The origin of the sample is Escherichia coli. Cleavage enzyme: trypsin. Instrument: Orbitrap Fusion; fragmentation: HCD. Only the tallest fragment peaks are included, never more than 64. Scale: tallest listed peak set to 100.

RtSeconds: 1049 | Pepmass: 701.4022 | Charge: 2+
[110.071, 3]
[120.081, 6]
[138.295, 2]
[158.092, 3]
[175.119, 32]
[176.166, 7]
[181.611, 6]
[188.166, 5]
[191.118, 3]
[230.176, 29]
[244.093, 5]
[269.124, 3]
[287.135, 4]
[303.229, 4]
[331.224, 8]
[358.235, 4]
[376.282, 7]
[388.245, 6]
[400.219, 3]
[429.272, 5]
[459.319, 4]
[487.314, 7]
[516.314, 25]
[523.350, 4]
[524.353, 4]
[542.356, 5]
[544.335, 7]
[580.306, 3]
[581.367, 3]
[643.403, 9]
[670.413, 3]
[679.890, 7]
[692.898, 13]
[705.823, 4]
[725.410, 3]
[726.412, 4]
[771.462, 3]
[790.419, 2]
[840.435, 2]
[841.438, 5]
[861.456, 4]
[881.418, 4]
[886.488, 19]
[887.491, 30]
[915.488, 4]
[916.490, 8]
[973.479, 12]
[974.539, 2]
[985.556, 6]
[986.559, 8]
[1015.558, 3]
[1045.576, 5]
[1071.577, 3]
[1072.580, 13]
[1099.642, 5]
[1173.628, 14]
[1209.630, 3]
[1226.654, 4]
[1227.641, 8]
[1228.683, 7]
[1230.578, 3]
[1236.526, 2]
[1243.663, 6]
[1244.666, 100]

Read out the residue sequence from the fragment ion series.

In neutral form, the 2+ precursor at m/z 701.4022 has a mass of 1400.790 Da.

Series: y; read from: C-terminus; start: water plus a proton (19.018):
y1 175.119: +156.101 = R
y? 516.314: +341.195 = a gap (residues unknown)
y? 915.488: +399.174 = a gap (residues unknown)
y? 1071.577: +156.089 = a gap that may be R, or G + V (this step gives no order)
Subtracting the last y ion from MH+: 330.22 = T with the terminal +229.16

From a start of one proton (1.007), the b ions read from the N-terminal end:
b1 331.224: +330.217 = T with the terminal +229.16
b2 388.245: +57.021 = G
b3 487.314: +99.069 = V
b4 544.335: +57.021 = G
b5 643.403: +99.068 = V
b6 771.462: +128.059 = Q
b7 886.488: +115.026 = D
b8 985.556: +99.068 = V
From the final b ion to the whole peptide (MH+ minus water): 398.23 = a gap (residues unknown)

The complement of y 175.119 lies 242.13 from b 985.556: a gap that may be E + L/I (this step gives no order)

These steps get as far as (+229.16)-TGVGVQDV[gap 242.13]R, leaving the gaps open.

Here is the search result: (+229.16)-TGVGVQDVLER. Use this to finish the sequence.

The gap of 242.13 is LE, calculated 242.127.
Total: 1400.783 Da calculated, 1400.790 Da from the precursor.

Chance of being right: 99%
Fragment ions:
- y1, 175.12
- y4, 516.31
- y8, 915.49
- y10, 1071.58
- b1, 331.22
- b2, 388.25
- b3, 487.31
- b4, 544.34
- b5, 643.40
- b6, 771.46
- b7, 886.49
- b8, 985.56
- y1-NH3, 158.09
- y2-NH3, 287.14
- y3-NH3, 400.22
- y7-NH3, 841.44
- a1, 303.23
- a3, 459.32
- precursor-NH3^2, 692.90